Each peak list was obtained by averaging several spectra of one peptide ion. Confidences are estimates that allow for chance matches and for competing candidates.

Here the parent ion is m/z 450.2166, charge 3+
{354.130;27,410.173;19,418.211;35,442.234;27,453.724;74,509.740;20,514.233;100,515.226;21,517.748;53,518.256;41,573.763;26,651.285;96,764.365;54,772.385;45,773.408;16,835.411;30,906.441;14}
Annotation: b4-H2O (354.130); y3-NH3 (410.173); b9++ (418.211); y8++ (453.724); b6 (514.233); y10++ (517.748); y10++ isotope (518.256); y5 (651.285); y6 (764.365); b9 (835.411); y8 (906.441)
Likeliest peptide: EGQGAAALHSHDR
How sure: very strong, 99%
Molecular formula: C54H85N21O20 | Calculated mass: 1347.6280 Da | Matched intensity: 78%

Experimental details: The sample under study is from Zea mays. Fragmentation mode: CID.